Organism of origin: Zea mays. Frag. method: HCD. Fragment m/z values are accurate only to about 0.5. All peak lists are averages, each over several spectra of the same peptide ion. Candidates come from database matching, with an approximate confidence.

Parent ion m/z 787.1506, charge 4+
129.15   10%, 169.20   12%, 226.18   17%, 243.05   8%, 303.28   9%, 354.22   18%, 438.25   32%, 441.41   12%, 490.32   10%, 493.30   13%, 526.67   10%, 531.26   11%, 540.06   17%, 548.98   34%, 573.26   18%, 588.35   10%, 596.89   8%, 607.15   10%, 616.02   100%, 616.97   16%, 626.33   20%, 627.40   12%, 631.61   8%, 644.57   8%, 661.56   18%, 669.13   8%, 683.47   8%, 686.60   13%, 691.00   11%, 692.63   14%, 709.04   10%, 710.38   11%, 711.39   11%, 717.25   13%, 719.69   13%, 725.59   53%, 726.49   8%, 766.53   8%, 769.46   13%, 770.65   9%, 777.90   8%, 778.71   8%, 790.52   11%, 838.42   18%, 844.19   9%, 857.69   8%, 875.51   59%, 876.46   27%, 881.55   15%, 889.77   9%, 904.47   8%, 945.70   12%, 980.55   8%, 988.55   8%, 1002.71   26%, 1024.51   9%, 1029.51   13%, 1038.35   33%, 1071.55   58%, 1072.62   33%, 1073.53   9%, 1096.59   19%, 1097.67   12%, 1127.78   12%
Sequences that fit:
1. RKPSLQGNSQPQQPQSQNAPVPSC[+57.0215]VEVGK, probability 99%
Chemical formula: C131H217N43O45S; Calculated mass: 3144.5734 Da; Intensity explained: 49%; Stretches of unproven order: R1-Q6, G7-Q10, P11-Q12, P14-Q15, S16-Q17, P20-V21, P22-C24, V25-E26, V27-K29
Fragment annotation: a1 or y1-H2O (129.15); y3 (303.28); a3 (354.22); y8^2+ (438.25); b8^2+ or a4 (441.41); y5 (531.26); b10^2+ (548.98); b12^2+ (661.56); b18^3+ (669.13); b6 (710.38); b13^2+ (725.59); b15^2+ (838.42); y8 (875.51); y8 iso1 (876.46); b8 or b16^2+ (881.55); b17^2+ (945.70); b18^2+ (1002.71); b19^2+ (1038.35); y10 (1071.55); y10 iso1 (1072.62); b10 (1096.59); b10 iso1 (1097.67)